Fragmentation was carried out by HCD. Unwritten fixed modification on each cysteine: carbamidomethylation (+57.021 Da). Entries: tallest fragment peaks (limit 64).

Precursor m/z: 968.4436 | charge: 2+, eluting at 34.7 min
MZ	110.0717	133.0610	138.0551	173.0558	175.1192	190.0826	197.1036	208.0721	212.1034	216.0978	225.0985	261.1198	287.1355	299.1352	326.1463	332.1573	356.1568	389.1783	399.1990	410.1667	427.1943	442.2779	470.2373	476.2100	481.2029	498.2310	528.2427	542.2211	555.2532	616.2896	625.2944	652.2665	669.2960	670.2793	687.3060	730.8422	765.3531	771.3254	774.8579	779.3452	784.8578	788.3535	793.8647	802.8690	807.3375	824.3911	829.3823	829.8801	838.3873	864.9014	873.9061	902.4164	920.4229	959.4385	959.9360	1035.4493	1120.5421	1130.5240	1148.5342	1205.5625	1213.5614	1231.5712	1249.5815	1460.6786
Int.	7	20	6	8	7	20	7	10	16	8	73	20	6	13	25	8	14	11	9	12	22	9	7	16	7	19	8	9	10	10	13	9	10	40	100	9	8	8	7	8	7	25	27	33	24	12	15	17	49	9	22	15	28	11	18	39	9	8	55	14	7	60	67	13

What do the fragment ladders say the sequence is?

The 2+ precursor at m/z 968.4436 corresponds to a neutral mass of 1934.873 Da.

Stepping through the y ions from the C-terminus, beginning from water plus a proton (19.018):
y1 133.0610: +114.0432 = N
y2 190.0826: +57.0216 = G
y3 261.1198: +71.0372 = A
y4 332.1573: +71.0375 = A
y5 389.1783: +57.0210 = G
y6 476.2100: +87.0317 = S
y8 687.3060: +211.0960 = possibly N + P
y9 788.3535: +101.0475 = T
The whole peptide (MH+) lies 1147.53 above the last y ion, matching unidentified residues

b series, read from the N-terminus, starting from a proton (1.007):
b2 225.0985: +224.0912 = possibly H + S
b3 326.1463: +101.0478 = T
b5 542.2211: +216.0748 = possibly D + T, or E + S
b? 670.2793: +128.0582 = possibly Q, or A + G
b? 807.3375: +137.0582 = H
b? 920.4229: +113.0854 = L/I
b? 1035.4493: +115.0264 = D
b? 1148.5342: +113.0849 = L/I
b? 1249.5815: +101.0473 = T
b? 1460.6786: +211.0971 = possibly N + P

What the steps support is [gap 224.0912]T[gap 216.0748][gap 128.0582]HLDLT[gap 211.0971]SGAAGN; they leave the rest open. Mass does not tell L from I, so L stands for either.

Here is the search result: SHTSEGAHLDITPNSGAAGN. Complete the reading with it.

- SH: calculated 224.091, observed 224.0912
- SE: calculated 216.075, observed 216.0748
- GA: calculated 128.059, observed 128.0582
- PN: calculated 211.096, observed 211.0971
The peptide's calculated mass is 1934.872 Da.

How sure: very strong, 99%
Identified fragments: imm. H = 110.0717; y1 = 133.0610; y2-NH3 = 173.0558; y2 = 190.0826; a2 = 197.1036; int(PN) = 212.1034; int(SGA) = 216.0978; b2 = 225.0985; y3 = 261.1198; int(SGAA) = 287.1355; int(PNS) = 299.1352; b3 = 326.1463; y4 = 332.1573; int(PNSG) = 356.1568; y5 = 389.1783; int(PNSGA) = 427.1943; y6 = 476.2100; int(PNSGAA) = 498.2310; b5 = 542.2211; b12-H2O(2+) = 616.2896; b12(2+) = 625.2944; b7-H2O = 652.2665; y8-H2O = 669.2960; b7 = 670.2793; y8 = 687.3060; b14(2+) = 730.8422; b15-H2O(2+) = 765.3531; y9-NH3 = 771.3254; a8 = 779.3452; y9 = 788.3535; b16-H2O(2+) = 793.8647; b16(2+) = 802.8690; b8 = 807.3375; b17-H2O(2+) = 829.3823; b17-NH3(2+) = 829.8801; b17(2+) = 838.3873; b18-H2O(2+) = 864.9014; b18(2+) = 873.9061; b19(2+) = 902.4164; b9 = 920.4229; p-H2O(2+) = 959.4385; p-NH3(2+) = 959.9360; b10 = 1035.4493; a11 = 1120.5421; b11-H2O = 1130.5240; b11 = 1148.5342; b12-H2O = 1231.5712; b12 = 1249.5815; b14 = 1460.6786